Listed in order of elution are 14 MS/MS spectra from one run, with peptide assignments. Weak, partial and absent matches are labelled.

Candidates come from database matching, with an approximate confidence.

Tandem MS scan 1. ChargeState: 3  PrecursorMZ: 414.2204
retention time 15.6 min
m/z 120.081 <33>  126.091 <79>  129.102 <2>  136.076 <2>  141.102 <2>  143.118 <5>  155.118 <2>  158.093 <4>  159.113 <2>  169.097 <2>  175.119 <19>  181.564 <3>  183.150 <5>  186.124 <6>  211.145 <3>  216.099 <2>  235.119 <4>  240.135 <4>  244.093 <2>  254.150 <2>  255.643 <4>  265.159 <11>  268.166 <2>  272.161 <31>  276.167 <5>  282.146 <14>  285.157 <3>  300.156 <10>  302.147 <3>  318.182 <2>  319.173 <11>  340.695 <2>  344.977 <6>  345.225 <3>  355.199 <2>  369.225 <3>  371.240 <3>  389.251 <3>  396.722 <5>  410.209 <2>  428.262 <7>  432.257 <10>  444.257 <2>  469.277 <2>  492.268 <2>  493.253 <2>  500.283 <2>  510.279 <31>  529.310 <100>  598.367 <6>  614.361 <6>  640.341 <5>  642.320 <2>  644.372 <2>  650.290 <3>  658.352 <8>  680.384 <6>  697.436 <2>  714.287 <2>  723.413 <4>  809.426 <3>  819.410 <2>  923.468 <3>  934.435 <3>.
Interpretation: FK(ac)NEK(ac)PHTR
Posterior probability: 0.90
Elemental formula: C55H85N17O16 | Calculated mass: 1239.6360 Da | Error: +2.7 ppm | Backbone bonds with an ion: 6 of 8
Identified fragments: 126.091 is imm K(ac)-NH3; 120.081 is imm F; 510.279 is y4; 175.119 is y1; 680.384 is y5; 276.167 is y2; 143.118 is imm K(ac); 158.093 is y1-NH3; 255.643 is y4++; 923.468 is y7; 809.426 is y6; 493.253 is y4-NH3; 318.182 is b2; 340.695 is y5++; 492.268 is y4-H2O

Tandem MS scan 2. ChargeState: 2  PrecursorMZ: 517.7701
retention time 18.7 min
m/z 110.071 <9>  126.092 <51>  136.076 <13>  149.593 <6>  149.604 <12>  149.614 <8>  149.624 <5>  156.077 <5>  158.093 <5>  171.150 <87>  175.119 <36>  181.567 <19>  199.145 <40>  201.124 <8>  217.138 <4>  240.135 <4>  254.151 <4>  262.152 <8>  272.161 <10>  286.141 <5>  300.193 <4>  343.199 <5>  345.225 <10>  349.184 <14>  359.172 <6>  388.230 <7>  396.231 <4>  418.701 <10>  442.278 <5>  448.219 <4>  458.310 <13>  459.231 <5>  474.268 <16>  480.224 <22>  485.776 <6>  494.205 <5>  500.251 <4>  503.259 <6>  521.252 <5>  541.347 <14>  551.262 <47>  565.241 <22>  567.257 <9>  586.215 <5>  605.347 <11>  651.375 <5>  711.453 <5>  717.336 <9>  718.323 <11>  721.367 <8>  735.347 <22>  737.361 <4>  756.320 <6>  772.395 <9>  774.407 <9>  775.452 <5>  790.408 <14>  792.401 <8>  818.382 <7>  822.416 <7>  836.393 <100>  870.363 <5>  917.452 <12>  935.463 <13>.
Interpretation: DGSK(ac)M(ox)LK(ac)R
Posterior probability: 0.40
Not ruled out: something unlisted (0.60)
Identified fragments: 126.092 is imm K(ac)-NH3; 175.119 is y1; 541.347 is y4-CH4SO; 458.310 is y3; 605.347 is y4; 345.225 is y2; 388.230 is y5++; 158.093 is y1-NH3; 711.453 is y5-CH4SO; 775.452 is y5

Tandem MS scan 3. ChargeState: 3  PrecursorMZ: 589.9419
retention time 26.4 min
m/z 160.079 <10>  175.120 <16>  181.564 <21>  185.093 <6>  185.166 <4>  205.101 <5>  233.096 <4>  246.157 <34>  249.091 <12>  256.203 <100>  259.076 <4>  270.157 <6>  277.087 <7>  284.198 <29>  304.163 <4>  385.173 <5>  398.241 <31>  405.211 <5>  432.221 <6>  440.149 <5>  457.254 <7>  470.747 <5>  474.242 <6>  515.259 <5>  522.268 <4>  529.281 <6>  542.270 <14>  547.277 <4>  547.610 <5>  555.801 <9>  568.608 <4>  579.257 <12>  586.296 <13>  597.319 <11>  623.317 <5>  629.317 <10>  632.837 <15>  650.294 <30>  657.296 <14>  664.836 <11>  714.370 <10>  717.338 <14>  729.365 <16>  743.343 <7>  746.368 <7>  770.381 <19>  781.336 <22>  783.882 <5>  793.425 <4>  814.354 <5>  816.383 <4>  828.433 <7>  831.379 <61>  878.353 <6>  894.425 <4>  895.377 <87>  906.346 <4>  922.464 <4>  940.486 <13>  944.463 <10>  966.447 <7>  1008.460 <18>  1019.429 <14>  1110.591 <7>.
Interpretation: M(ox)EYAMK(succ)KLDHTER
Posterior probability: 0.60
Not ruled out: M(ox)EYAMKK(succ)LDHTER (0.30)
The doubt is over which residue is modified.
Identified fragments for the first candidate: 770.381 is y6; 175.120 is y1; 542.270 is y4; 657.296 is y5; 249.091 is a2; 664.836 is y10++; 629.317 is y9++; 746.368 is y11++; 277.087 is b2; 405.211 is y3; 440.149 is b3; 259.076 is b2-H2O; 304.163 is y2; 568.608 is precursor-CH4SO+++

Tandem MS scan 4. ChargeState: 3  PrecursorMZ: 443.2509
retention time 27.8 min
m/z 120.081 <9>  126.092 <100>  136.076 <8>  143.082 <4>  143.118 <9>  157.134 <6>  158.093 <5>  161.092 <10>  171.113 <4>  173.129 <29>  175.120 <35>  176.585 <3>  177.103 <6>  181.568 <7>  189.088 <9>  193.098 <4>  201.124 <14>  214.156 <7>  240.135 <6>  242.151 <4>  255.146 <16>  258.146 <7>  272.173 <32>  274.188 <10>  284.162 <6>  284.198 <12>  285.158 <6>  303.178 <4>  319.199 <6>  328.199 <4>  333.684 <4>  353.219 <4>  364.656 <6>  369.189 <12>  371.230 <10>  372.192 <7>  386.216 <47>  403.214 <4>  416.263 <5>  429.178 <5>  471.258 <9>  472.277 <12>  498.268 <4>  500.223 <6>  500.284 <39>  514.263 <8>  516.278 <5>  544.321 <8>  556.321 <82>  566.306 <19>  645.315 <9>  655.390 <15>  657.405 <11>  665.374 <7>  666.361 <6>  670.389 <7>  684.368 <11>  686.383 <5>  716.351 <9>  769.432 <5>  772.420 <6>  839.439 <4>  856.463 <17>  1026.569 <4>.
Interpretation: TSIK(ac)SNVK(ac)NPR
Posterior probability: 0.90
Elemental formula: C56H98N18O19 | Calculated mass: 1326.7256 Da | Error: +4.0 ppm | Backbone bonds with an ion: 9 of 10
Identified fragments: 126.092 is imm K(ac)-NH3; 556.321 is y4; 386.216 is y3; 175.120 is y1; 272.173 is y2; 173.129 is internal SI-CO; 856.463 is y7; 255.146 is y2-NH3; 655.390 is y5; 201.124 is internal SI; 472.277 is b4; 369.189 is y3-NH3; 284.198 is internal IK(ac); 371.230 is internal SIK(ac); 161.092 is a2; 143.118 is imm K(ac); 471.258 is internal K(ac)SNV; 189.088 is b2; 258.146 is internal K(ac)S; 240.135 is internal K(ac)S-H2O; 772.420 is b7; 284.162 is b3-H2O; 285.158 is internal K(ac)N; 769.432 is y6; 158.093 is y1-NH3; 353.219 is internal SIK(ac)-H2O; 498.268 is internal NVK(ac)N; 1026.569 is y8; 839.439 is y7-NH3; 328.199 is y5++

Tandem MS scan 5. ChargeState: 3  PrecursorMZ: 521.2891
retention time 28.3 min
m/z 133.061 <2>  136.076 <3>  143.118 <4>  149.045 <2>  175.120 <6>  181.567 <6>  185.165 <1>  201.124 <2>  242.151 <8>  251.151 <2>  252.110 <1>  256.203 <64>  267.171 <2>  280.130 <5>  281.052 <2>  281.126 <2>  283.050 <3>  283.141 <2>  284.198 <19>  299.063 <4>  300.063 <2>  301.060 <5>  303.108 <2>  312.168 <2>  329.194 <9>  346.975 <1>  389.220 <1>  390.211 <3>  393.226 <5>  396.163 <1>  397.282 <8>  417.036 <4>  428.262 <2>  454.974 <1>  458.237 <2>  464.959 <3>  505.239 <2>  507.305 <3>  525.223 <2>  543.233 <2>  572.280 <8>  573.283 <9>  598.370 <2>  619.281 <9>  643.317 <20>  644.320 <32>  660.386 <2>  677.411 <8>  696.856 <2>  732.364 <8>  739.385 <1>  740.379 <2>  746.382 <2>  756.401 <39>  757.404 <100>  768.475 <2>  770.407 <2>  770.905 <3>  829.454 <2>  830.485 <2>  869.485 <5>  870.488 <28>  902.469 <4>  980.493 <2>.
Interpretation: HLAAPK(ac)K(ac)LNDSQR
Posterior probability: 0.40
Not ruled out: something unlisted (0.60)
Identified fragments: 619.281 is y5; 732.364 is y6; 175.120 is y1; 393.226 is b4; 902.469 is y7; 143.118 is imm K(ac); 390.211 is y3; 505.239 is y4; 660.386 is b6; 830.485 is b7; 251.151 is b2

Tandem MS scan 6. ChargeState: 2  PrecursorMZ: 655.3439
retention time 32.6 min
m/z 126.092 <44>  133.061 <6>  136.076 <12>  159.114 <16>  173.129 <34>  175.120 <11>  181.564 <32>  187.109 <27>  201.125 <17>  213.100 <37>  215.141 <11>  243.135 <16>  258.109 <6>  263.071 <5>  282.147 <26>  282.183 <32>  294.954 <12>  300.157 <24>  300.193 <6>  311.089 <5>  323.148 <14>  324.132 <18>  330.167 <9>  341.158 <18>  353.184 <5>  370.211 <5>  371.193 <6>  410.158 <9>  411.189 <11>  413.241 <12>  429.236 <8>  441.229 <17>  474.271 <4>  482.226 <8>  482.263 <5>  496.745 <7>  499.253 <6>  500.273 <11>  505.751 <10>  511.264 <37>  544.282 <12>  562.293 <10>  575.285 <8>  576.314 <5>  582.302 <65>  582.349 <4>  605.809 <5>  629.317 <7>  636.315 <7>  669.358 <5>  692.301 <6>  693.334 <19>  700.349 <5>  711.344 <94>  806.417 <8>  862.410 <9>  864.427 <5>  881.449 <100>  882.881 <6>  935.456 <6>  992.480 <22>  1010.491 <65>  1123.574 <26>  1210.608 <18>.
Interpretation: VSLEK(ac)EAK(ac)QHG
Posterior probability: 0.90
Elemental formula: C56H92N16O20 | Calculated mass: 1308.6674 Da | Error: +4.5 ppm | Backbone bonds with an ion: 9 of 10
Identified fragments: 881.449 is y7; 711.344 is y6; 1010.491 is y8; 582.302 is y5; 126.092 is imm K(ac)-NH3; 213.100 is y2; 511.264 is y4; 173.129 is internal SL-CO; 282.183 is b3-H2O; 187.109 is b2; 282.147 is internal EK(ac)-H2O; 1123.574 is y9; 300.157 is internal EK(ac); 992.480 is y8-H2O; 693.334 is y6-H2O; 324.132 is y3-NH3; 1210.608 is y10; 341.158 is y3; 441.229 is y7++; 201.125 is internal SL; 159.114 is a2; 243.135 is internal LE; 323.148 is y3-H2O; 413.241 is internal LEK(ac); 215.141 is internal LE-CO; 500.273 is internal SLEK(ac); 562.293 is y9++; 505.751 is y8++; 330.167 is internal SLE; 429.236 is b4; 496.745 is y8-H2O++; 499.253 is internal EAK(ac)Q; 300.193 is b3; 371.193 is internal K(ac)EA; 370.211 is internal AK(ac)Q; 605.809 is y10++; 864.427 is y7-NH3; 353.184 is internal K(ac)EA-H2O

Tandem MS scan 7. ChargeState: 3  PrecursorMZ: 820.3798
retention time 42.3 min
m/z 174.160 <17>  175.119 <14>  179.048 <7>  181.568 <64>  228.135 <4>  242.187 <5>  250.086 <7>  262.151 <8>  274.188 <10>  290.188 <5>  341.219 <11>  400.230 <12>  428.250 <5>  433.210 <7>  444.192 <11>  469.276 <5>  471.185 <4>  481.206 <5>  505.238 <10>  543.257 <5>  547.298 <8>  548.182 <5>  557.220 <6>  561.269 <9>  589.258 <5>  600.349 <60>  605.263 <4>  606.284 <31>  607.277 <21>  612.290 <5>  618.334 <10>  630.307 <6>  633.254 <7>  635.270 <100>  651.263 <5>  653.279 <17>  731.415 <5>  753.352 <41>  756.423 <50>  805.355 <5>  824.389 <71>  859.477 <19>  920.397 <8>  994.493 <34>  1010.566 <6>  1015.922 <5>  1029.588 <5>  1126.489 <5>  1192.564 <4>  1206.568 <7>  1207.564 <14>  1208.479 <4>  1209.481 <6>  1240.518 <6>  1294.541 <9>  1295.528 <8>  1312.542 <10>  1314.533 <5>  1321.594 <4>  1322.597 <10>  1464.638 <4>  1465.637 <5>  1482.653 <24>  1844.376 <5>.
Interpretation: MPSQPTYSNSDSK(ac)K(ac)AFTNESR
Posterior probability: 0.90
Elemental formula: C103H159N29O39S | Calculated mass: 2458.1071 Da | Error: +4.3 ppm | Backbone bonds with an ion: 11 of 20
Identified fragments: 824.389 is y7; 753.352 is y6; 994.493 is y8; 606.284 is y5; 175.119 is y1; 444.192 is b4; 505.238 is y4; 262.151 is y2; 1295.528 is b12; 1209.481 is b11 isotope; 589.258 is y5-NH3; 1465.637 is b13; 428.250 is internal SK(ac)K(ac); 805.355 is b7; 1208.479 is b11

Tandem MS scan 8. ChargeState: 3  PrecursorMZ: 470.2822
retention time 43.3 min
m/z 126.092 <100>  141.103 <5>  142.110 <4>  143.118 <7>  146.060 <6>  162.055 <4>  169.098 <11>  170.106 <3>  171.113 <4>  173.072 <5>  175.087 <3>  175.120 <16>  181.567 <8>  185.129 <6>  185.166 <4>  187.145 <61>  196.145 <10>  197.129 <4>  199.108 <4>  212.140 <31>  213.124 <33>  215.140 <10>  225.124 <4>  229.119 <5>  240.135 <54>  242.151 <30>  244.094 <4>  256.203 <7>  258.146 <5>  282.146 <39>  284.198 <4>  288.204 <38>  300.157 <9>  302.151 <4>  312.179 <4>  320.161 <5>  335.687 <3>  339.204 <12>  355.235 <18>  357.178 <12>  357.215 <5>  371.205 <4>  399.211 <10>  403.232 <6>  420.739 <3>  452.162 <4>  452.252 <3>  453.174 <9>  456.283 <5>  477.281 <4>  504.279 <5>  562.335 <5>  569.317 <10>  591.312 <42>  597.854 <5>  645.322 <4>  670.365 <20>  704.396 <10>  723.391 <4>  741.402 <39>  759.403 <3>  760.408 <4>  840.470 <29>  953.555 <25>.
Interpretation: TLAK(ac)LVATK(ac)SHR
Posterior probability: 0.90
Elemental formula: C62H109N19O18 | Calculated mass: 1407.8198 Da | Error: +3.5 ppm | Backbone bonds with an ion: 10 of 11
Identified fragments: 126.092 is imm K(ac)-NH3; 187.145 is a2; 741.402 is y6; 840.470 is y7; 953.555 is y8; 670.365 is y5; 355.235 is internal LAK(ac); 175.120 is y1; 215.140 is b2; 399.211 is y3; 569.317 is y4; 143.118 is imm K(ac); 597.854 is y10++; 562.335 is y9++; 456.283 is b4; 284.198 is internal LVA; 371.205 is y6++; 197.129 is b2-H2O; 477.281 is y8++; 312.179 is y2; 723.391 is y6-H2O; 420.739 is y7++; 335.687 is y5++

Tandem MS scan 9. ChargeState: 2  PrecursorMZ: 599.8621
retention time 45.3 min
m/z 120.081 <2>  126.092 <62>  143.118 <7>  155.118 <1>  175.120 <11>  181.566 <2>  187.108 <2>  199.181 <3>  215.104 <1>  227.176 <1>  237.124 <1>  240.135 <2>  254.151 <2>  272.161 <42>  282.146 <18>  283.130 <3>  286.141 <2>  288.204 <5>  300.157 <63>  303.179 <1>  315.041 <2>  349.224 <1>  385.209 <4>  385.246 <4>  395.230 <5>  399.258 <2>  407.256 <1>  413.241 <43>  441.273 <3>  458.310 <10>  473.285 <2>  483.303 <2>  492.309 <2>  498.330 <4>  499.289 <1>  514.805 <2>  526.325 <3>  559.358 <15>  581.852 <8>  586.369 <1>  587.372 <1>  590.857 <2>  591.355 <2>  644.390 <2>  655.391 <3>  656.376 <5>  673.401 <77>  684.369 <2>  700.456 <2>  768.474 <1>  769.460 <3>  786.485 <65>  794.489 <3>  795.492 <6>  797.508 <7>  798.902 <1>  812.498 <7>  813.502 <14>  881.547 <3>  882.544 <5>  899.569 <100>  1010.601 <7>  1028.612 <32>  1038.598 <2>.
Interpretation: K(ac)ELINTK(ac)IR
Posterior probability: 0.90
Elemental formula: C53H95N15O16 | Calculated mass: 1197.7081 Da | Error: +1.3 ppm | Backbone bonds with an ion: 8 of 8
Identified fragments: 899.569 is y7; 673.401 is y5; 786.485 is y6; 300.157 is b2; 126.092 is imm K(ac)-NH3; 413.241 is b3; 272.161 is a2; 1028.612 is y8; 282.146 is b2-H2O; 559.358 is y4; 175.120 is y1; 458.310 is y3; 1010.601 is y8-H2O; 143.118 is a1; 395.230 is b3-H2O; 882.544 is y7-NH3; 656.376 is y5-NH3; 288.204 is y2; 385.246 is a3; 498.330 is a4; 199.181 is internal LI-CO; 769.460 is y6-NH3; 526.325 is b4; 655.391 is y5-H2O; 283.130 is b2-NH3; 514.805 is y8++; 591.355 is precursor-NH3++; 590.857 is precursor-H2O++; 768.474 is y6-H2O; 227.176 is internal LI; 499.289 is internal INTK(ac)

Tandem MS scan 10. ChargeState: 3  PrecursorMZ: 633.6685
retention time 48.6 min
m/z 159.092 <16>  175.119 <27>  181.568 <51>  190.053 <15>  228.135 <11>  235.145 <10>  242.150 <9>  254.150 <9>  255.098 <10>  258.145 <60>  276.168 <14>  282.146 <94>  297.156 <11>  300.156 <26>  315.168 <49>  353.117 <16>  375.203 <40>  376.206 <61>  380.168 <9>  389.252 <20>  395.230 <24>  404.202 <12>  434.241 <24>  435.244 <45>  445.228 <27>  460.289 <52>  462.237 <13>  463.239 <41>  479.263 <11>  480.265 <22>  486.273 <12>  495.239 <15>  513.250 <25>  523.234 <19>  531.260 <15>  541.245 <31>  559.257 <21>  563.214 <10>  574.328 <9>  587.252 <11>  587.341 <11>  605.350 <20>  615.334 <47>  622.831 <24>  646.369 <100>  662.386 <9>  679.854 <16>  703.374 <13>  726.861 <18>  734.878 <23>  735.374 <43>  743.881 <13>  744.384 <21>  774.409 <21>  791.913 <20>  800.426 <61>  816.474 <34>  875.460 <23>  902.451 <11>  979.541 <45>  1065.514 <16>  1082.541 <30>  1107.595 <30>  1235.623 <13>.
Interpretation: EK(ac)LQNHQYK(ac)WALTR
Posterior probability: 0.90
Elemental formula: C86H131N25O24 | Calculated mass: 1897.9799 Da | Error: +2.0 ppm | Backbone bonds with an ion: 12 of 13
Identified fragments: 646.369 is y5; 282.146 is b2-H2O; 800.426 is y12++; 460.289 is y4; 979.541 is y7; 735.374 is y11-NH3++; 816.474 is y6; 1107.595 is y8; 175.119 is y1; 300.156 is b2; 395.230 is b3-H2O; 622.831 is y9++; 734.878 is y11-H2O++; 744.384 is y11++ isotope; 389.252 is y3; 791.913 is y12-NH3++; 1065.514 is b8-H2O; 159.092 is imm W; 679.854 is y10++; 276.168 is y2; 1235.623 is b9-H2O; 462.237 is internal QYK(ac); 743.881 is y11++; 902.451 is b7-H2O; 242.150 is internal LQ; 380.168 is internal QNH

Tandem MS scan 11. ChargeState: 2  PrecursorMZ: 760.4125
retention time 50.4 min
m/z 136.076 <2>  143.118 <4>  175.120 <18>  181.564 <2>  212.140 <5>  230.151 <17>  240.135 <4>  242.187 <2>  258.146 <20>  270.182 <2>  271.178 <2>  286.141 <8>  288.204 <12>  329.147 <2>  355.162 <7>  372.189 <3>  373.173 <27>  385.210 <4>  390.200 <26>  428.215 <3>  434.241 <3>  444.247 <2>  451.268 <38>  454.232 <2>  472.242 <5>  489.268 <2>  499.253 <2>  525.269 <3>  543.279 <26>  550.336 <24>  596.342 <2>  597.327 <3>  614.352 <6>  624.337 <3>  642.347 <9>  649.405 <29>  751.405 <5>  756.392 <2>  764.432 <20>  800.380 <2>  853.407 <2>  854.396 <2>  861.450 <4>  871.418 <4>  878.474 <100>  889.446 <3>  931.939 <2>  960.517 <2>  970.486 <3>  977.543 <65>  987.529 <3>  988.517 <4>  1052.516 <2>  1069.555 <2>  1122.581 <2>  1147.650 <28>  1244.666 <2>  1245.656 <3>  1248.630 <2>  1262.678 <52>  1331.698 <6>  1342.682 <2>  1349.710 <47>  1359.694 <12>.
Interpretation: K(ac)SDK(ac)VNDVVYIR
Posterior probability: 0.90
Elemental formula: C67H110N18O22 | Calculated mass: 1518.8042 Da | Error: +4.1 ppm | Backbone bonds with an ion: 11 of 11
Identified fragments: 878.474 is y7; 977.543 is y8; 1262.678 is y10; 1349.710 is y11; 451.268 is y3; 649.405 is y5; 1147.650 is y9; 373.173 is b3; 543.279 is b4; 550.336 is y4; 258.146 is b2; 764.432 is y6; 175.120 is y1; 230.151 is a2; 288.204 is y2; 642.347 is b5; 286.141 is internal DK(ac); 355.162 is b3-H2O; 1331.698 is y11-H2O; 614.352 is a5; 751.405 is precursor-H2O++; 472.242 is internal SDK(ac)V; 871.418 is b7; 240.135 is b2-H2O; 143.118 is a1; 861.450 is y7-NH3; 385.210 is internal DK(ac)V; 434.241 is y3-NH3; 525.269 is b4-H2O; 624.337 is b5-H2O; 1245.656 is y10-NH3; 428.215 is internal VNDV; 970.486 is b8; 270.182 is internal K(ac)V; 136.076 is imm Y; 242.187 is internal K(ac)V-CO; 329.147 is internal VND; 756.392 is b6; 499.253 is internal DK(ac)VN; 960.517 is y8-NH3; 271.178 is y2-NH3; 853.407 is b7-H2O; 1244.666 is y10-H2O; 1069.555 is b9; 854.396 is b7-NH3

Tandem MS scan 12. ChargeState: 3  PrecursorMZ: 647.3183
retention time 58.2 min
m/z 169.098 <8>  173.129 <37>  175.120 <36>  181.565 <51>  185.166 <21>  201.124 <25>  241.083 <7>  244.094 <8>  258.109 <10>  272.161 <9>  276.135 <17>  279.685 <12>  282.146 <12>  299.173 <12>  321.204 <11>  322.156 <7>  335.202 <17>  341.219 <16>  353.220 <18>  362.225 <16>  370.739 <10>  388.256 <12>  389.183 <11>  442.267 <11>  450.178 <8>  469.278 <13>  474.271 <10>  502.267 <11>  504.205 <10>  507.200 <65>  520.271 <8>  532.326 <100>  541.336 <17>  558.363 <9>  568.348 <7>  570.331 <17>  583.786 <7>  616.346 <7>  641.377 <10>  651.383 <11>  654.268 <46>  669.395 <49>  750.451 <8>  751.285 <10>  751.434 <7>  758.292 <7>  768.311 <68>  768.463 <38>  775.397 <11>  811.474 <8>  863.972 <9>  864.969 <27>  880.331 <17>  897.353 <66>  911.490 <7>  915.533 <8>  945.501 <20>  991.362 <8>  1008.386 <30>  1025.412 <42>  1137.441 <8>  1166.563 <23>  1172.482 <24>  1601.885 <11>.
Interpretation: VTK(ac)K(ac)QVFQENFGC(cam)DR
Posterior probability: 0.85
Not ruled out: something unlisted (0.15)
Elemental formula: C84H130N24O27S | Calculated mass: 1938.9258 Da | Error: +3.7 ppm | Backbone bonds with an ion: 11 of 14
Identified fragments: 768.311 is y6; 897.353 is y7; 507.200 is y4; 669.395 is b5; 654.268 is y5; 1025.412 is y8; 768.463 is b6; 173.129 is a2; 175.120 is y1; 1008.386 is y8-NH3; 201.124 is b2; 1172.482 is y9; 353.220 is b3-H2O; 335.202 is b5++; 276.135 is internal FQ; 541.336 is b4; 880.331 is y7-NH3; 341.219 is internal K(ac)K(ac); 469.278 is internal K(ac)K(ac)Q; 299.173 is internal K(ac)Q; 651.383 is b5-H2O; 442.267 is internal TK(ac)K(ac); 751.285 is y6-NH3; 504.205 is y8-H2O++; 258.109 is internal QE; 272.161 is internal TK(ac); 915.533 is b7; 450.178 is y3; 750.451 is b6-H2O; 244.094 is internal EN; 568.348 is internal K(ac)K(ac)QV; 751.434 is b6-NH3

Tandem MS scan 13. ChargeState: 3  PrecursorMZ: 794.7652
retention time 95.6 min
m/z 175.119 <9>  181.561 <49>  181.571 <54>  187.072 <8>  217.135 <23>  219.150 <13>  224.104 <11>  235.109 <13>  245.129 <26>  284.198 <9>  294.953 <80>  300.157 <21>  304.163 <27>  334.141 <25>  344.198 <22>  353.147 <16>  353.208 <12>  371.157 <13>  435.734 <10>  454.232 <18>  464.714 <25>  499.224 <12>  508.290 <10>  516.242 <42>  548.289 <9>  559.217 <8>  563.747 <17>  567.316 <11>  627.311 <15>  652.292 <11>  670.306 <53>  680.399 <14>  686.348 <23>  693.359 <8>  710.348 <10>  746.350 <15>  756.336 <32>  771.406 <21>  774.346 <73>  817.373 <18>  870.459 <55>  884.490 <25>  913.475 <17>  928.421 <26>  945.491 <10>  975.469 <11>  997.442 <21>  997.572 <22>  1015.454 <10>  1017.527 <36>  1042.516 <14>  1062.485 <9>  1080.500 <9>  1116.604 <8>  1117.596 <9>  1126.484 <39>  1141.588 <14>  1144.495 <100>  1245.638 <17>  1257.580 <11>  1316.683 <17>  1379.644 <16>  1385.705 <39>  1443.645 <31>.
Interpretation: K(ac)FPGK(ac)EIIPFVENLK(ac)PDER
Posterior probability: 0.90
Elemental formula: C111H172N26O32 | Calculated mass: 2381.2631 Da | Error: +4.5 ppm | Backbone bonds with an ion: 10 of 18
Identified fragments: 516.242 is y4; 1385.705 is y11; 304.163 is y2; 884.490 is b7; 686.348 is y5; 997.572 is b8; 771.406 is b6; 913.475 is y7; 1042.516 is y8; 1141.588 is y9; 175.119 is y1; 693.359 is y11++

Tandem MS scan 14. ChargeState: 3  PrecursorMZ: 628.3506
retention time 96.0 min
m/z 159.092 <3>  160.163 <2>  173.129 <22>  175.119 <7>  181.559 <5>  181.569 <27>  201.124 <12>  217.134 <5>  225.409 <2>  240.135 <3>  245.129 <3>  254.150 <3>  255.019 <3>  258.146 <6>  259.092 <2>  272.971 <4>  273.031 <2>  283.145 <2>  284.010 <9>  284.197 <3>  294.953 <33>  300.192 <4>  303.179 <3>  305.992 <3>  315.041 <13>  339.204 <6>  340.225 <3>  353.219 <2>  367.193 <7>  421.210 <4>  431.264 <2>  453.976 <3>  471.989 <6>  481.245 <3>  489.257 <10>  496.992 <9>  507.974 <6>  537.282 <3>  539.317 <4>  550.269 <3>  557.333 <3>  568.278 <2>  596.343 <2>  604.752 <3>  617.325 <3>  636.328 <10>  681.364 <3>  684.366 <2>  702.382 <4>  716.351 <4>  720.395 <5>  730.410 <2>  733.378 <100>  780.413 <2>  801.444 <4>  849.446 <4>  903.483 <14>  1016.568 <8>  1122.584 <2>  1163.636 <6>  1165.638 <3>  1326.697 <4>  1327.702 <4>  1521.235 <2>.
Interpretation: SLVSK(ac)YFLK(ac)PFWQR
Posterior probability: 0.90
Elemental formula: C93H135N21O21 | Calculated mass: 1882.0141 Da | Error: +8.4 ppm | Backbone bonds with an ion: 11 of 13
Identified fragments: 733.378 is y5; 173.129 is a2; 903.483 is y6; 201.124 is b2; 489.257 is y3; 636.328 is y4; 1016.568 is y7; 175.119 is y1; 367.193 is y5++; 1163.636 is y8; 258.146 is internal SK(ac); 720.395 is b6; 539.317 is b5-H2O; 1327.702 is y9 isotope; 716.351 is y5-NH3; 702.382 is b6-H2O; 849.446 is b7-H2O; 421.210 is internal SK(ac)Y; 300.192 is b3; 1326.697 is y9; 303.179 is y2; 481.245 is internal K(ac)YF; 159.092 is imm W; 557.333 is b5; 240.135 is internal SK(ac)-H2O; 284.197 is internal LK(ac); 245.129 is y3++; 568.278 is internal SK(ac)YF; 431.264 is internal FLK(ac)

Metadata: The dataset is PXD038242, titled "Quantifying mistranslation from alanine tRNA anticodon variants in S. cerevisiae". Species of origin: Saccharomyces cerevisiae. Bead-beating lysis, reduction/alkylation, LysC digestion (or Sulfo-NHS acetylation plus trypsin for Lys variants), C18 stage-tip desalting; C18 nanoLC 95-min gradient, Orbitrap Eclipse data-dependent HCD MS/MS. The sample: material: cells; medium: medium lacking leucine and uracil. Proteolysis was carried out with trypsin. MS instrument: Orbitrap Eclipse | fragmentation: HCD.